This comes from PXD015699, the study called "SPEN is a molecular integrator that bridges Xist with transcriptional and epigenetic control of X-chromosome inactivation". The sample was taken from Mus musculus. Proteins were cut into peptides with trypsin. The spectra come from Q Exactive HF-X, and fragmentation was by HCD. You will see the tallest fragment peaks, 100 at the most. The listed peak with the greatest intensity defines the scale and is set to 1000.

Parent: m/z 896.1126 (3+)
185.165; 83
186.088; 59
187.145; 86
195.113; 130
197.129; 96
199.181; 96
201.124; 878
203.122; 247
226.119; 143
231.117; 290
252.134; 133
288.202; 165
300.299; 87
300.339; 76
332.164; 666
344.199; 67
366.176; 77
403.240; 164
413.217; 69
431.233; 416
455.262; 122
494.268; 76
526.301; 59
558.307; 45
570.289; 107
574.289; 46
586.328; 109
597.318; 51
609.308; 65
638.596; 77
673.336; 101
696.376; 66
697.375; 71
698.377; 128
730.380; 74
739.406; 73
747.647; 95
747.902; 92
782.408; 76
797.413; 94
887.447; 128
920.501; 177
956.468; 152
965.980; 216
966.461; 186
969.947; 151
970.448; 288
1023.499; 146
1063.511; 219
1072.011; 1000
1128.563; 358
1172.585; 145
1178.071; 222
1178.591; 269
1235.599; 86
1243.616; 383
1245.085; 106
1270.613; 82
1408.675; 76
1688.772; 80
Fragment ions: b2 = 201.12, internal-VM-CO = 203.12, internal-VM = 231.12, b3 = 332.16, internal-MVI = 344.20, internal-DHL = 366.18, a4 = 403.24, b4-H2O = 413.22, b4 = 431.23, y4 = 455.26, b5-H2O = 526.30, y5 = 570.29, y6 = 698.38, y16^2 = 965.98, y17^2 = 1023.50, y18-NH3^2 = 1063.51, y18^2 = 1072.01, y19^2 = 1128.56, y10 = 1172.59, y20^2 = 1178.07, y21^2 = 1243.62
Plausible peptides:
  TVMVIPDDRMNEIMETLKDHLSV (90%)
Elemental formula: C114H192N30O38S3 | Bonds covered: 10 of 22 | Protein match: BRCA2 and CDKN1A-interacting protein (Bccip, Q9CWI3) | Protein positions: 294-316 | Organism: Mus musculus | Observed mass: 2685.316 Da | Stretches of unproven order: T1-V2, D8-I13, M14-L17, H20-V23